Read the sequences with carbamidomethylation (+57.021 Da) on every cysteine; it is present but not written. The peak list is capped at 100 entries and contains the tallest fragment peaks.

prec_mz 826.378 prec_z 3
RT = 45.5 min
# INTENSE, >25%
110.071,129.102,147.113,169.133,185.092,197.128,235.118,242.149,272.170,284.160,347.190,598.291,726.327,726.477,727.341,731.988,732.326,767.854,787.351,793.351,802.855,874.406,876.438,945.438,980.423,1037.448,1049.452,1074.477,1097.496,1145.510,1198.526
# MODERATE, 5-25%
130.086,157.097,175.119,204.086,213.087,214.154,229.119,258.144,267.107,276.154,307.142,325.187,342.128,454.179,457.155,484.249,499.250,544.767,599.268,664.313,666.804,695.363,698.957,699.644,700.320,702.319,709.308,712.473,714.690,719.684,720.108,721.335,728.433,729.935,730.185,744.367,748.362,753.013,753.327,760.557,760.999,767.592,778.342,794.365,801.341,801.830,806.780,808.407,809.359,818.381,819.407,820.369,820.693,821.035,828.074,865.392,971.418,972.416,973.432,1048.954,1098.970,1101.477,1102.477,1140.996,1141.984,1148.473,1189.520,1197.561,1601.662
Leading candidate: VPSPHETKPDEDAEAFENHAEK [secure]
PTMs: none | Intensity explained: 56% | Protein: Calmin (CLMN, Q96JQ2) | Residues: 583-604 | Taxon: Homo sapiens
Peak annotations:
y1: 147.11
y2: 276.15
y3: 347.19
y4: 484.25
y5: 598.29
y6: 727.34
y7: 874.41
y8: 945.44
y9: 1074.48
y10: 1145.51
y14: 1601.66
y14++: 801.34
y15++: 865.39
y17++: 980.42
y18++: 1048.95
y19++: 1097.50
y19+++: 731.99
y20++: 1141.00
y20+++: 761.00
y21++: 1189.52
b2: 197.13
b3: 284.16
b7: 748.36
b10++: 544.77
b12++: 666.80
b13++: 702.32
b20++: 1101.48
y1-H2O: 129.10
y1-NH3: 130.09
y2-H2O: 258.14
y17-H2O++: 971.42
b15-H2O++: 793.35
a2: 169.13
precursor-H2O+++: 820.37
precursor-NH3+++: 820.69
int PS-CO: 157.10
int PS: 185.09
int PD: 213.09
int PH: 235.12
int HE: 267.11
int PDE: 342.13
int PDED: 457.16
imm H: 110.07
y19+++ 13C: 732.33
y18++ 13C: 1049.45

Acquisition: The sample was taken from Homo sapiens. Sample conditions: material: ejaculated spermatozoa. Digestion: trypsin. Fragmentation was done with HCD.